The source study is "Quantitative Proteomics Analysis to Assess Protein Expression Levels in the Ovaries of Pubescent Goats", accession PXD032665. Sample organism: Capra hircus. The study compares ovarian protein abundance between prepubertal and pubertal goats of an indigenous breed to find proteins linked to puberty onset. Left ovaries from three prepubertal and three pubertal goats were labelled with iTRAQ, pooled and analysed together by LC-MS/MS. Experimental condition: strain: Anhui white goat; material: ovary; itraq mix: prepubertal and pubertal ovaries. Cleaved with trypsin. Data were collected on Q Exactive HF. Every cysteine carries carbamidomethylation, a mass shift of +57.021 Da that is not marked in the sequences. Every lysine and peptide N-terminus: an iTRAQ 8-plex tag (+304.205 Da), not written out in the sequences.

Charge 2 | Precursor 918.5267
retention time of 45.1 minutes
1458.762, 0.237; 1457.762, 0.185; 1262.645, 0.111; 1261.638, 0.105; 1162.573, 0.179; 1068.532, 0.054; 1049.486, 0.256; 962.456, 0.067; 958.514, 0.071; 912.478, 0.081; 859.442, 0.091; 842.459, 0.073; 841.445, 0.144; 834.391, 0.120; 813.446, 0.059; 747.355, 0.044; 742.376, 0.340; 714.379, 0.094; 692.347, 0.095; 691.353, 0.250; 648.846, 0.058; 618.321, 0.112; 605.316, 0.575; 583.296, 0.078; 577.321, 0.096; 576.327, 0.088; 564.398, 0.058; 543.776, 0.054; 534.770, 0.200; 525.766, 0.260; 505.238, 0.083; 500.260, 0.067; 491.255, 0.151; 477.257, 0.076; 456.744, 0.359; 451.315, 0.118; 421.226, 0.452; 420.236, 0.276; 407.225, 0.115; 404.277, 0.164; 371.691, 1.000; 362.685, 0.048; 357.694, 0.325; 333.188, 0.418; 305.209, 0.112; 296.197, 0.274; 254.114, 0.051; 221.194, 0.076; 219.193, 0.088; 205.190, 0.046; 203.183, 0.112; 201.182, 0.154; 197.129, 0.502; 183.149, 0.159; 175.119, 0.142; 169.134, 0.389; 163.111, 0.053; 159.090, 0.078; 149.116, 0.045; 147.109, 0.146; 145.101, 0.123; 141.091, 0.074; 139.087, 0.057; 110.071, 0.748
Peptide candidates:
1. VGDDPAVWQLK, strong, 90%
Molecular formula: C70[13C]14H134N20[15N]2O23 | Calculated monoisotopic mass: 1835.0403 Da | Mass error: -0.8 ppm | Share of listed intensity explained: 9% | Bond coverage: 7 of 10 | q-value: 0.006
Peak labels:
y1 +K	451.315
y2 +L	564.398
b1 +V	404.277
b3 +GD	576.327
b4 +D	691.353
b6 +PA	859.442
b7 +V	958.514
imm. W	159.090
tag ion	305.209